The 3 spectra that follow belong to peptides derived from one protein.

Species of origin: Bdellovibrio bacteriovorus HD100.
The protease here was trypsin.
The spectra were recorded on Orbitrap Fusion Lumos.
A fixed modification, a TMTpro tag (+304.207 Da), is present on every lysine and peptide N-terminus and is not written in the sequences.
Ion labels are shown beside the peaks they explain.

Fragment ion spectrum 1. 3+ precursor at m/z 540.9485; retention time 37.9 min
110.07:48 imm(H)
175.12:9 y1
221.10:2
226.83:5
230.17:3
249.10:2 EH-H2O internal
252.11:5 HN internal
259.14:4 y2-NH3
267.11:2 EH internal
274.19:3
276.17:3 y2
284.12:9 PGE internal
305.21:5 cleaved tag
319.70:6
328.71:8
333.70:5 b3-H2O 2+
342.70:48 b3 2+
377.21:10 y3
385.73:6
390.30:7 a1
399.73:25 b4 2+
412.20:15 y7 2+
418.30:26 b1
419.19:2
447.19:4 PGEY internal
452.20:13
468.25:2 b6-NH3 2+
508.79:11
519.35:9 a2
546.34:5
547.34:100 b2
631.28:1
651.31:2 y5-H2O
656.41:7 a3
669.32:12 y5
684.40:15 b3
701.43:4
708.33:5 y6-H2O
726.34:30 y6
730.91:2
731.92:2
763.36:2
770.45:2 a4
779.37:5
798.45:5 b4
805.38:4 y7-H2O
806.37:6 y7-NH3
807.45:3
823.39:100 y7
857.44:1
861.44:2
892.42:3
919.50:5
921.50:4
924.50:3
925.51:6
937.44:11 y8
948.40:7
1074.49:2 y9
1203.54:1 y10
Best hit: LEHNPGEYTTR
Probability correct: 99%

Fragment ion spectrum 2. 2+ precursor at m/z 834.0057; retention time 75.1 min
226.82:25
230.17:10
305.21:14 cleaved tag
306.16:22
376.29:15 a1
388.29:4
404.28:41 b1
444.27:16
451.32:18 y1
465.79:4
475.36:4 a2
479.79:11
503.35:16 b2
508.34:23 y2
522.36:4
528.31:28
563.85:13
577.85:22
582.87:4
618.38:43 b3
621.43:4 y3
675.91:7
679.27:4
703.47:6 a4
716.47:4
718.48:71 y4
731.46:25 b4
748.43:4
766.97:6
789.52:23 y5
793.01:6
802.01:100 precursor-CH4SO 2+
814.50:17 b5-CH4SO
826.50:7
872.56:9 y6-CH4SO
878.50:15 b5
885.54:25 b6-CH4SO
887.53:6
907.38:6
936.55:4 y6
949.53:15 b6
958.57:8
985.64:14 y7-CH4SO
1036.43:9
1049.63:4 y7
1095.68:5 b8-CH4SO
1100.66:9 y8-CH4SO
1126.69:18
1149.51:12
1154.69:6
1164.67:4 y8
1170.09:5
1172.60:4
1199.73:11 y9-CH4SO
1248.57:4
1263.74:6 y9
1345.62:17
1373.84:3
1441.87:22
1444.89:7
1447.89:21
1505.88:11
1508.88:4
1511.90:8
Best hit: VVDLM[Oxidation]APLGK
Probability correct: 99%
Further peaks fit a co-eluting peptide: RISPEAPVPVLEVEEEDMR, charge 3, m/z 833.77; its peaks: y2 at 306.16 | y5 at 679.27 | b5 at 887.53 | y7 at 907.38 | b6 at 958.57 | y8 at 1036.43 | y9 at 1149.51 | b8 at 1154.69 | y10 at 1248.57 | y11 at 1345.62

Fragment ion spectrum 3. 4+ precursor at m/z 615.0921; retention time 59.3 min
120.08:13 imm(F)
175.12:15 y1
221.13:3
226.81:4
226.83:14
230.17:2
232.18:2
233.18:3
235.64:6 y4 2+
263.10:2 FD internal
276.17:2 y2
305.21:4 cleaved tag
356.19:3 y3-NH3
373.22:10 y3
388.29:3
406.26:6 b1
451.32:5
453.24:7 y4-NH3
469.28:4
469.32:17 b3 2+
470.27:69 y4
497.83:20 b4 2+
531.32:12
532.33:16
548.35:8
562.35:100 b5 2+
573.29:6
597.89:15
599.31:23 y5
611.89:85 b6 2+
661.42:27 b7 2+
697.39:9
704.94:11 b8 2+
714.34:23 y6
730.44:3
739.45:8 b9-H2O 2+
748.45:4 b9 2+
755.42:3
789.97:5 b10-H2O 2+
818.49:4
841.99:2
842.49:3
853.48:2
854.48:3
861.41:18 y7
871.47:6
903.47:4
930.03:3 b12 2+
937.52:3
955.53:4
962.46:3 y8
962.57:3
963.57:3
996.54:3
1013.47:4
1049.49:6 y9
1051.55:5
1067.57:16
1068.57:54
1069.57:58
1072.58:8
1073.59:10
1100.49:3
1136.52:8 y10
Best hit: TVKGEVVSSTFDEPPTR
Probability correct: 99%

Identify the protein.
Transcription termination factor Rho (rho, Q6MRL2).

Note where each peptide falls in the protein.
LEHNPGEYTTR (311-321), VVDLMAPLGK (322-331), TVKGEVVSSTFDEPPTR (383-399).

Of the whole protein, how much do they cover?
Coverage = 38/581 residues = 7%.